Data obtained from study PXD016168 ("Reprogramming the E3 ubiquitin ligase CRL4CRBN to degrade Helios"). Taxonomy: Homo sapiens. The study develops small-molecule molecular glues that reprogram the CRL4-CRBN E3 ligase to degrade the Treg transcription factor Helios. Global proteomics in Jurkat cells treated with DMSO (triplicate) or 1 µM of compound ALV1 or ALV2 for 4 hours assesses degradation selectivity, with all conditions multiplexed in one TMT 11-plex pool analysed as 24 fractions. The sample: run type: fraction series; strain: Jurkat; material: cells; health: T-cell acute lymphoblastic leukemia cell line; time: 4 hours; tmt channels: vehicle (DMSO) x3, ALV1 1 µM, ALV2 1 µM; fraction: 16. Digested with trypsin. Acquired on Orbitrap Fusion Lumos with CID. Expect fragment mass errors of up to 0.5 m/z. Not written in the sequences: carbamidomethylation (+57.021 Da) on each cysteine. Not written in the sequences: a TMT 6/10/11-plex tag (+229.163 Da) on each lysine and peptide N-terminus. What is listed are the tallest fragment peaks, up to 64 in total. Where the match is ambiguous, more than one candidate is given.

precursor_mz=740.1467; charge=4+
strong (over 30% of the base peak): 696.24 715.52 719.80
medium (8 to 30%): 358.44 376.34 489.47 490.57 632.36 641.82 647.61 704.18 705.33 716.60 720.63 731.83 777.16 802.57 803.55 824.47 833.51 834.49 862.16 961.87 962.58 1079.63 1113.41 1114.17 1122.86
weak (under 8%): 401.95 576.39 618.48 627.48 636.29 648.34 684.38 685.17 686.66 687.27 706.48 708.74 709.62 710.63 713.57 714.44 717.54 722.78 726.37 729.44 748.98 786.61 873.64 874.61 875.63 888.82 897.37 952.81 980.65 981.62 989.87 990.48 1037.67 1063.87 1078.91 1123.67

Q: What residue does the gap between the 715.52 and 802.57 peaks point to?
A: The gap amounts to 87.05; the matching residue is serine (S) at residue mass 87.03.

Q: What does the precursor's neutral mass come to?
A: A neutral mass of 2956.558 Da follows from (m/z − 1.00728) × 4.

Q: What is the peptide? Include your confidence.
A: {"QAFEQFGQQLLAHGHYASPEIK": "99%"}

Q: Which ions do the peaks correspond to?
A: y4 2+ or b1 = 358.44 | y1 = 376.34 | y2 = 489.47 | b3 = 576.39 | y3 = 618.48 | b9 2+ = 647.61 | y4 = 715.52 | y11 2+ or b17 3+ = 719.80 | y5 = 802.57 | y5 M+1 = 803.55 | b5 = 833.51 | b5 M+1 = 834.49 | y6 = 873.64 | b15 2+ = 961.87 | b6-H2O = 962.58 | b7 = 1037.67

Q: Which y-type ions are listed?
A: y1, y2, y3, y4, y5 and y6.

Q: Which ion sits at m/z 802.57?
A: The m/z 802.57 peak is y5, meaning the last 5 residues (SPEIK), charge 1+.

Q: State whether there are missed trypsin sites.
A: Zero.

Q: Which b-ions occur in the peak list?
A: b3, b5, b7, b9 and b15.